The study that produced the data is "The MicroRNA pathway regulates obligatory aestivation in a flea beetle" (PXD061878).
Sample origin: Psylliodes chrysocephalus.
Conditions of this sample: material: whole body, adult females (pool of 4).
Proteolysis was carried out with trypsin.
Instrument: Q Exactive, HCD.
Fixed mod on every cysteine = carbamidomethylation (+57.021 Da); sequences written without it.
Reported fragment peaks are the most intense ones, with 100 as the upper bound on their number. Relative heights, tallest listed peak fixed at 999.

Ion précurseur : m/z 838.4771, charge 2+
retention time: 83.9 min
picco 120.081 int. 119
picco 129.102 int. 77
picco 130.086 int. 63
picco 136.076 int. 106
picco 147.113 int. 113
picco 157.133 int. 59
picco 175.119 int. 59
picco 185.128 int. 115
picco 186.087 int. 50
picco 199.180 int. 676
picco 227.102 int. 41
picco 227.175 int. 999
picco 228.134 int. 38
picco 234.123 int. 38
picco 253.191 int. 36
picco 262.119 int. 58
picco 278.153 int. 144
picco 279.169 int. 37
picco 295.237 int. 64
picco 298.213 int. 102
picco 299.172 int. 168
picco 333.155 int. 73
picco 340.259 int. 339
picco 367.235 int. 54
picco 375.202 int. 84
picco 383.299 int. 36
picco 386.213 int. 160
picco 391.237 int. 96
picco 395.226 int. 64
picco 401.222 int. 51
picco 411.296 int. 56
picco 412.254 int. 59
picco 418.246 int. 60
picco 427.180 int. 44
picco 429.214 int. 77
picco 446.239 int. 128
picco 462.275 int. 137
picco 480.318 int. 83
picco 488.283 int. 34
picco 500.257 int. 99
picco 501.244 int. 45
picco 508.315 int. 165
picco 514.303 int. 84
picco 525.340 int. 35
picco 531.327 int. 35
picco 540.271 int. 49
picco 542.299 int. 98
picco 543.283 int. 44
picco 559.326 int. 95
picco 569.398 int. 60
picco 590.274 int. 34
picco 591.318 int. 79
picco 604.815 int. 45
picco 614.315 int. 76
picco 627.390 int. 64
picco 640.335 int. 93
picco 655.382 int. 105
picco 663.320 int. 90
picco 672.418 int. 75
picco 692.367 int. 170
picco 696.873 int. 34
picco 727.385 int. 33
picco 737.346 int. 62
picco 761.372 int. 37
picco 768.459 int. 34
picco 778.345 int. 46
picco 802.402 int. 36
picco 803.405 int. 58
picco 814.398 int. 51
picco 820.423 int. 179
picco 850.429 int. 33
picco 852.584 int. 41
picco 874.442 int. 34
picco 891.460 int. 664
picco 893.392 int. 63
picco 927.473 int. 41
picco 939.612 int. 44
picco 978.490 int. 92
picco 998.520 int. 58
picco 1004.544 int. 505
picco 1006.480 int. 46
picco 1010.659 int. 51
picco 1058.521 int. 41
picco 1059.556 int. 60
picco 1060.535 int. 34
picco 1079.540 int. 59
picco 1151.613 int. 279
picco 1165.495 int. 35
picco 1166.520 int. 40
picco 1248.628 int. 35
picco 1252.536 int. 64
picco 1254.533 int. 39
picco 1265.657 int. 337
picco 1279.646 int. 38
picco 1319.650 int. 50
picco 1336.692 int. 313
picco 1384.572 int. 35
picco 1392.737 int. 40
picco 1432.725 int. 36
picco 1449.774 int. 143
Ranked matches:
#1 LLLANFLAQTEALMK	99%
PTMs: none
Molecular formula: C77H130N18O21S
Matched intensity: 66%
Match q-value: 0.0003
From protein: Glucose-6-phosphate isomerase (PSYICH_LOCUS11552, A0A9P0D3Q4)
Organism: Psylliodes chrysocephalus
Annotation: 227.175 is b2, 199.180 is a2, 891.460 is y8, 1004.544 is y9, 340.259 is b3, 1265.657 is y11, 1336.692 is y12, 1151.613 is y10, 820.423 is y7, 692.367 is y6, 299.172 is internal LAN, 508.315 is b5-NH3, 278.153 is y2, 1449.774 is y13, 462.275 is y4, 446.239 is internal LANF, 120.081 is immonium F, 185.128 is internal LA, 147.113 is y1, 655.382 is b6-NH3, 298.213 is internal LLA, 391.237 is y3, 375.202 is internal NFL, 591.318 is y5, 129.102 is y1-H2O, 333.155 is internal ANF, 130.086 is y1-NH3, 157.133 is internal LA-CO, 412.254 is internal LLAN, 262.119 is internal NF, 411.296 is b4, 186.087 is internal AN, 234.123 is internal NF-CO, 383.299 is a4, 1248.628 is y11-NH3, 525.340 is b5, 874.442 is y8-NH3, 768.459 is b7-NH3